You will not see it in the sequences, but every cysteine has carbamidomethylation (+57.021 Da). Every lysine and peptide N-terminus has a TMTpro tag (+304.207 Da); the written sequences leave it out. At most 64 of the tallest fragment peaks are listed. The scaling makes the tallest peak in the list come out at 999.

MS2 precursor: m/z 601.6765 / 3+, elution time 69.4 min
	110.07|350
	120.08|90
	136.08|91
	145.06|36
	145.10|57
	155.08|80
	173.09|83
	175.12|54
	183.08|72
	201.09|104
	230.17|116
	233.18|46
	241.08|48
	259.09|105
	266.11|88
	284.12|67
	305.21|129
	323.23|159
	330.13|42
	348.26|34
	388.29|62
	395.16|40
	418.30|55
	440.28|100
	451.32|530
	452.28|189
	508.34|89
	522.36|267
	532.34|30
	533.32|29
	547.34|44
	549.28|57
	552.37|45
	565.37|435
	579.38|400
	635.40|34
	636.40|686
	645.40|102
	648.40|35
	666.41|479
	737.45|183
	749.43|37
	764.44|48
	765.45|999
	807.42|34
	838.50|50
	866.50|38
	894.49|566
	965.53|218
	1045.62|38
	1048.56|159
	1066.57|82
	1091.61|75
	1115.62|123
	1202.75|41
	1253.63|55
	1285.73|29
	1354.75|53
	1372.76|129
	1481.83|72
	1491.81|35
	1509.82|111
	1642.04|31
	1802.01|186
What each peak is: 451.32 -> y1, 522.36 -> y2, 579.38 -> y3, 666.41 -> y4, 737.45 -> y5, 838.50 -> y6, 452.28 -> b1, 565.37 -> b2, 636.40 -> b3, 765.45 -> b4, 894.49 -> b5, 965.53 -> b6, 1066.57 -> b7, 648.40 -> y4-H2O, 1048.56 -> b7-H2O, 866.50 -> a5, 145.06 -> SG internal, 145.10 -> AT-CO internal, 155.08 -> AT-H2O internal, 173.09 -> AT internal, 183.08 -> AE-H2O internal, 201.09 -> AE internal, 241.08 -> EE-H2O internal, 259.09 -> EE internal, 330.13 -> AEE internal, 120.08 -> immonium F, 305.21 -> tag ion
Candidate: FIAEEATASGAK
Reliability: near certain
Mass error: +0.3 ppm; Matched intensity: 69%; Bond coverage: 11 of 11; Organism: Rattus norvegicus

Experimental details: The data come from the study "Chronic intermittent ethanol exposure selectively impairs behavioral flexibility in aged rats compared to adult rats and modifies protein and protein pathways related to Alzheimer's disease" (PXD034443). The analysed material came from Rattus norvegicus. Sample conditions: material: hippocampus; time: young adult (8 weeks old at start); tmt mix: ethanol gavage and water gavage rats; fraction: 2. The protein sample was treated with trypsin for digestion. Data were collected on Q Exactive HF.